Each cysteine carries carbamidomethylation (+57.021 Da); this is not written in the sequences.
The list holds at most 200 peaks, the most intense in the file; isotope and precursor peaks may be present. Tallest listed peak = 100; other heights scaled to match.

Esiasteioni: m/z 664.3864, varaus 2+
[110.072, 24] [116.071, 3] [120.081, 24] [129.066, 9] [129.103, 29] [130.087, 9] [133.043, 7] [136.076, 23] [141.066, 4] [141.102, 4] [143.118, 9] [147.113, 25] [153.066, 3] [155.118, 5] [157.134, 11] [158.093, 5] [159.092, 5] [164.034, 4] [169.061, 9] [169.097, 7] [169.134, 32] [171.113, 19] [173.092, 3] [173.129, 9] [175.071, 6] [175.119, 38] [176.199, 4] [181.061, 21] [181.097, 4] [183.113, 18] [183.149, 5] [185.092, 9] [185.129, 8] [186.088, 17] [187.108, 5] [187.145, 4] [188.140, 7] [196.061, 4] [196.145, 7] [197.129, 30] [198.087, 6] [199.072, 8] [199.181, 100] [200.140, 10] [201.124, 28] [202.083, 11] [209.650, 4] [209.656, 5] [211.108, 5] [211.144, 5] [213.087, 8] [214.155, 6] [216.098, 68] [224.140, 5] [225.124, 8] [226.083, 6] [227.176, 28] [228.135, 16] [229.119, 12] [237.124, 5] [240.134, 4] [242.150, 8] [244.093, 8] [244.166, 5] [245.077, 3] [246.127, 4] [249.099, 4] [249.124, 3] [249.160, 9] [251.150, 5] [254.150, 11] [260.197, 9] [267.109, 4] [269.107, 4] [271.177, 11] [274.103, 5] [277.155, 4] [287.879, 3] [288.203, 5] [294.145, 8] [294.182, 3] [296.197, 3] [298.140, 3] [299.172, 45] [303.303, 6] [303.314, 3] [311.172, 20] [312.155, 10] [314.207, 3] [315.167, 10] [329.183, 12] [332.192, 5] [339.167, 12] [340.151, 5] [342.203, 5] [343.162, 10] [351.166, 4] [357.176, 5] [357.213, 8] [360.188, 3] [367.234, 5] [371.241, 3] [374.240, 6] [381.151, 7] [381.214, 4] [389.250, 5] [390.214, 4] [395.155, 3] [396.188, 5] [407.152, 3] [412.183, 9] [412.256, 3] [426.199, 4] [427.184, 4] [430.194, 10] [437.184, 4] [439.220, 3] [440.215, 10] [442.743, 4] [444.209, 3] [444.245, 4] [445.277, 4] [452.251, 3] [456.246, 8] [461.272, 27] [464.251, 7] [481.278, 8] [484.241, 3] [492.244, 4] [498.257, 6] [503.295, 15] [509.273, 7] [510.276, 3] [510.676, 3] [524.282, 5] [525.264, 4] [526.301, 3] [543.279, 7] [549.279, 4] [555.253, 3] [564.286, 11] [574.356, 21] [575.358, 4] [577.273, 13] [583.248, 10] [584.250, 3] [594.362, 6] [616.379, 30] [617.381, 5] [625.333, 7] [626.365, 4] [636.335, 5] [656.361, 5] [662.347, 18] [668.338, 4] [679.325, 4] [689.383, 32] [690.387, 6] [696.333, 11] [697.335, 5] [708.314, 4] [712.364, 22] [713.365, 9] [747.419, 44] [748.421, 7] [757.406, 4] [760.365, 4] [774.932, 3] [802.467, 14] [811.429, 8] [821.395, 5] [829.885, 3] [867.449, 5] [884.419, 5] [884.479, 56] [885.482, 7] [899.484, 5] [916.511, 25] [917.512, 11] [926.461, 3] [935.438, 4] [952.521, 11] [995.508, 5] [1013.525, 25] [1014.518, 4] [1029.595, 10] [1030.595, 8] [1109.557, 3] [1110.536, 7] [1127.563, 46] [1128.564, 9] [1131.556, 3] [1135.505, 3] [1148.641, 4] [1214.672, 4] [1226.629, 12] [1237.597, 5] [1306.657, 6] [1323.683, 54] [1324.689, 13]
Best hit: LGQLNIDISNIK
Certainty: 99%
Other candidates: none in contention
Mods: none; Elemental formula: C58H102N16O19; Calculated monoisotopic mass: 1326.7507 Da; Error: +5.7 ppm; Explained intensity: 18%; Cleavages seen: 11 of 11; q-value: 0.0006; Protein match: Glycerol kinase (Gk, Q64516); Protein positions: 75-86
Identified fragments: 147.113 = y(1) +K, 260.197 = y(2) +I, 374.240 = y(3) +N, 461.272 = y(4) +S, 574.356 = y(5) +I, 689.383 = y(6) +D, 802.467 = y(7) +I, 916.511 = y(8) +N, 1029.595 = y(9) +L, 1214.672 = y(11) +GQ, 171.113 = b(2) +LG, 299.172 = b(3) +Q, 412.256 = b(4) +L, 526.301 = b(5) +N, 129.103 = y(1)-H2O, 130.087 = y(1)-NH3, 357.213 = y(3)-NH3, 444.245 = y(4)-NH3, 899.484 = y(8)-NH3, 509.273 = b(5)-NH3, 143.118 = a(2), 271.177 = a(3), 510.276 = b(5)-NH3 iso1, 575.358 = y(5) iso1, 690.387 = y(6) iso1, 917.512 = y(8) iso1, 1030.595 = y(9) iso1

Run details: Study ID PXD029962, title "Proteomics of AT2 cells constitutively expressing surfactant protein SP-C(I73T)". Derived from Mus musculus. Proteomic comparison of isolated lung alveolar type 2 cells from postnatal day 21 mice. Mice carry the surfactant protein C I73T knock-in mutation, with or without AT2-specific Emc3 deletion, and are compared with controls. The aim is to see how Emc3 loss changes the proteome altered by the mutation. The proteins underwent trypsin digestion. Fragment spectra were generated by HCD and measured on Q Exactive HF.